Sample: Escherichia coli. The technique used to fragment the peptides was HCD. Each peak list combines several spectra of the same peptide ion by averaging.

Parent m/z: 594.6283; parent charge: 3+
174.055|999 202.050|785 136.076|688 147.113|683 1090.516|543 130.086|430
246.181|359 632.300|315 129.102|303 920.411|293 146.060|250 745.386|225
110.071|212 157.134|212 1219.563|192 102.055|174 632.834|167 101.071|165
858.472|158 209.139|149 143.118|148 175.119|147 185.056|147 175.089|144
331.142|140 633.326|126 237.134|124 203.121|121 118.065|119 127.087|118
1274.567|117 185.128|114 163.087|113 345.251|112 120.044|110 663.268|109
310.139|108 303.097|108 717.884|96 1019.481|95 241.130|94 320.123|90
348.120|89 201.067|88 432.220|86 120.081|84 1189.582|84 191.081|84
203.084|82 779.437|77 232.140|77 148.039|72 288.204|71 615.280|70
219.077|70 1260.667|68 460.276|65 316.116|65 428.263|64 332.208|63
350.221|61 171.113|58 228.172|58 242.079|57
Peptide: W(diox)EGITRPYSAEDVVK
Conf.: 0.90
PTMs: dioxidation on W1
Monoisotopic mass: 1780.8632 Da
Matched intensity: 33%
Bonds covered: 6 of 14
Source protein: Isocitrate lyase (aceA, P0A9G6)
What each peak is: 136.076 Imm-Y | 147.113 y1 | 130.086 y1-NH3 | 246.181 y2 | 129.102 y1-H2O | 102.055 Imm-E | 632.834 y11++ | 633.326 y11++ M+1 | 345.251 y3 | 663.268 PYSAED internal | 717.884 y13++ | 320.123 a2 | 348.120 b2 | 191.081 a1 | 460.276 y4 | 316.116 AED internal | 428.263 GITR internal | 228.172 y2-H2O